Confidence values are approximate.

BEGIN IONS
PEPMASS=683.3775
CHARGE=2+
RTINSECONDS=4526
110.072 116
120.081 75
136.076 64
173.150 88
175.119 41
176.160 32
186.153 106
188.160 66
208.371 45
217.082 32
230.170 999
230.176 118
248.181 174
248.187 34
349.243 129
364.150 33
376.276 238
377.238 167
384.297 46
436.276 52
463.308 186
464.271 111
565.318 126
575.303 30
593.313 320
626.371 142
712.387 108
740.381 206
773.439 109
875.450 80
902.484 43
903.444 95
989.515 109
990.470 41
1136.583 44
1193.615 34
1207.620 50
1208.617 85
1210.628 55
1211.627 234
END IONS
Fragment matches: 376.276 is y1 +K[TMT6plex], 463.308 is y2 +S, 626.371 is y3 +Y, 773.439 is y4 +F, 902.484 is y5 +E, 989.515 is y6 +S, 377.238 is b1 +[TMT6plex]-F, 464.271 is b2 +S, 593.313 is b3 +E, 740.381 is b4 +F, 903.444 is b5 +Y, 990.470 is b6 +S, 575.303 is b3-H2O, 349.243 is a1, 436.276 is a2, 565.318 is a3, 712.387 is a4, 875.450 is a5, 217.082 is internal-SE, 364.150 is internal-SEF, 120.081 is imm. F, 136.076 is imm. Y, 230.170 is whole tag
Possible sequences:
#1 [TMT6plex]-FSEFYSK[TMT6plex] (99%)
PTMs: a TMT 6/10/11-plex tag on the N-terminus and a TMT 6/10/11-plex tag on K7 | Chemical formula: C60[13C]8H98N10[15N]2O17 | Theoretical neutral mass: 1364.7382 Da | Precursor error: +1.6 ppm | Share of listed intensity explained: 72% | Protein: Ubiquitin-like domain-containing CTD phosphatase 1 (UBLCP1, Q8WVY7) | Organism: Homo sapiens | Order taken from the database: none

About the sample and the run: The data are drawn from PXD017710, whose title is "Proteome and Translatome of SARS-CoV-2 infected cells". The sample material stems from Homo sapiens. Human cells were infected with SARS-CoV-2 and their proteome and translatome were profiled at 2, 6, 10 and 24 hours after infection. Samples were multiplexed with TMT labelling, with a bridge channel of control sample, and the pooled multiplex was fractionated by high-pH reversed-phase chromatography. Experimental condition: run type: fraction series; material: cells; fraction: 6. Cleaved with trypsin. Acquisition details: instrument Q Exactive HF, fragmentation HCD.